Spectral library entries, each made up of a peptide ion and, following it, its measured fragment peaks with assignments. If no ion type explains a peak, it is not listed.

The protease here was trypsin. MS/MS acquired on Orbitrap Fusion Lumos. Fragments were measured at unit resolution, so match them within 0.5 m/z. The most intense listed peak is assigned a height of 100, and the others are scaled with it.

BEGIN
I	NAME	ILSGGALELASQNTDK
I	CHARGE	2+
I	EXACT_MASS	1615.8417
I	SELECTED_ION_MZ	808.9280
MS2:
[129.12,16] "y1-H2O+", [147.21,16] "y1+"
[199.18,100] "a2+", [227.19,45] "b2+"
[262.07,11] "y2+", [314.15,16] "b3+"
[363.14,16] "y3+", [400.16,10] "a5+"
[410.13,11] "b5-H2O+", [428.15,12] "b5+"
[471.28,13] "a6+", [477.19,27] "y4+"
[499.25,13] "b6+", [594.38,10] "b7-H2O+"
[605.12,19] "y5+", [692.27,58] "y6+"
[693.43,12] "y6+ iso1", [723.44,10] "b8-H2O+"
[763.36,67] "y7+", [876.35,68] "y8+"
END
Reliability: 99%

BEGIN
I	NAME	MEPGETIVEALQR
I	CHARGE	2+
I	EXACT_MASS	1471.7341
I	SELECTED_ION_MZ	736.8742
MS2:
[175.14,17] "y1+", [233.06,30] "a2+"
[261.11,16] "b2+", [286.16,6] "y2-NH3+"
[303.22,7] "y2+", [416.22,9] "y3+"
[470.24,16] "y4-NH3+", [487.33,29] "y4+"
[599.40,4] "y5-NH3+", [606.93,38] "y11++"
[616.24,54] "y5+", [698.30,5] "y6-NH3+"
[715.34,100] "y6+", [716.17,5] "y6+ iso1"
[828.40,43] "y7+", [929.47,39] "y8+"
[1115.54,4] "y10+", [1212.61,7] "y11+"
END
Reliability: 99%

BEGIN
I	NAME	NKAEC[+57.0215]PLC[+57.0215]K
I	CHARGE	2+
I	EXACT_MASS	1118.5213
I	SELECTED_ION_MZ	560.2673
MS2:
[129.05,73] "y1-H2O+", [147.16,15] "y1+"
[225.23,11] "b2-H2O+", [226.15,37] "b2-NH3+"
[243.21,24] "b2+", [289.20,10] "y2-H2O+"
[290.08,11] "y2-NH3+", [296.08,8] "b3-H2O+"
[297.23,15] "b3-NH3+", [307.10,46] "y2+"
[314.23,16] "b3+", [420.17,5] "y3+"
[443.18,7] "b4+", [503.20,31] "y8++"
[517.24,68] "y4+", [551.14,9] "precursor-H2O++"
[586.22,7] "b5-NH3+", [603.27,10] "b5+"
[677.30,30] "y5+", [788.34,7] "y6-H2O+"
[796.33,8] "b7-NH3+", [806.32,34] "y6+"
[813.39,7] "b7+", [877.38,100] "y7+"
END
Reliability: 99%

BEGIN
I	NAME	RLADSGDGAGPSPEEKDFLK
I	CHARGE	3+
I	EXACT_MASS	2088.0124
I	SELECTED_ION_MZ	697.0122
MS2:
[129.18,30] "a1+ or y1-H2O+", [147.13,40] "y1+"
[260.22,15] "y2+", [341.20,17] "b3+"
[407.14,22] "y3+", [438.25,31] "b4-H2O+"
[456.26,41] "b4+", [503.47,80] "y8++"
[522.33,14] "y4+", [582.30,13] "b6-H2O+ or b13-H2O++"
[595.70,35] "y10++", [600.37,17] "b6+"
[624.31,20] "y11++", [650.42,16] "y5+"
[715.34,44] "b7+", [716.31,26] "b7+ iso1"
[772.32,74] "b8+", [773.37,46] "b8+ iso1"
[779.51,22] "y6+", [843.34,43] "b9+"
[900.47,100] "b10+", [901.35,57] "b10+ iso1"
END
Reliability: 99%